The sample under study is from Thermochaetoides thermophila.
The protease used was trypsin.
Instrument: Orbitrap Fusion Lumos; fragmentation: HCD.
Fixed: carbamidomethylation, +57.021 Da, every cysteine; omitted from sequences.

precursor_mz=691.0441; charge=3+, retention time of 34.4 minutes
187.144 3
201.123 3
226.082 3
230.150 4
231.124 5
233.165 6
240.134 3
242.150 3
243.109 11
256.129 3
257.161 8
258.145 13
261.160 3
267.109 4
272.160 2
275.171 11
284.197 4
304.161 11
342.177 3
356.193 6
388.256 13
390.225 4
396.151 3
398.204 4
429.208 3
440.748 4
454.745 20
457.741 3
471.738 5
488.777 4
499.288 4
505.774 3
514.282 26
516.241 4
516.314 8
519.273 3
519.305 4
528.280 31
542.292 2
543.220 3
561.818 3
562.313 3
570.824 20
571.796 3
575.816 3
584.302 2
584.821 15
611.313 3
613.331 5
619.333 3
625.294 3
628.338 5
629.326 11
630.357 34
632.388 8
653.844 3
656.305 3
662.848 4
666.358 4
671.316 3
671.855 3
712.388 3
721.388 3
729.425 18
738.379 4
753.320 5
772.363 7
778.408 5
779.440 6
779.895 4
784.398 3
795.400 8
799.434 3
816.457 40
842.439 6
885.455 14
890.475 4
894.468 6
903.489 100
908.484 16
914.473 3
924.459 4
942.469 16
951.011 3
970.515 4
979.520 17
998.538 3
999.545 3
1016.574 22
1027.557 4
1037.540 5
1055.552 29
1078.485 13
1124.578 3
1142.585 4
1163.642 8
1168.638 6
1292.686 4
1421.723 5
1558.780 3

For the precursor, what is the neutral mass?
First m/z − 1.00728, then × 3: 2070.110 Da.

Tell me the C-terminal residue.
Lysine (K)

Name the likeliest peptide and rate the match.
IGLTKHEEFLSSVNQLQK
Conf.: 99%
Competing matches: none found

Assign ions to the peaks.
- int(LS), 201.12
- int(TK), 230.15
- int(FL-CO), 233.17
- int(QL), 242.15
- int(NQ), 243.11
- y2-H2O, 257.16
- y2-NH3, 258.15
- int(FL), 261.16
- int(HE), 267.11
- int(GLT), 272.16
- y2, 275.17
- b3, 284.20
- int(VNQ), 342.18
- int(NQL), 356.19
- y3, 388.26
- b7++, 390.23
- int(HEE), 396.15
- int(SVNQ), 429.21
- b8++, 454.75
- y4-NH3, 499.29
- y4, 516.31
- b9-H2O++, 519.27
- b9++, 528.28
- int(HEEF), 543.22
- b10-H2O++, 575.82
- b10++, 584.82
- y5-NH3, 613.33
- b11-H2O++, 619.33
- b11++, 628.34
- y5, 630.36
- b6-H2O, 632.39
- b12-H2O++, 662.85
- b12++, 671.86
- b13++, 721.39
- y6, 729.43
- b14++, 778.41
- b7, 779.44
- y13++, 779.90
- y7-NH3, 799.43
- y7, 816.46
- b15++, 842.44
- y15-H2O++, 885.46
- b8-H2O, 890.48
- y15++, 894.47
- y8, 903.49
- b8, 908.48
- y16++, 951.01
- y17-H2O++, 970.52
- y17++, 979.52
- y9-NH3, 999.55
- y9, 1016.57
- a9, 1027.56
- b9-H2O, 1037.54
- b9, 1055.55
- y10, 1163.64
- b10, 1168.64
- y11, 1292.69
- y12, 1421.72
- y13, 1558.78

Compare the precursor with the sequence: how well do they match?
The calculated m/z comes out at 691.0443, for an error of -0.2 ppm.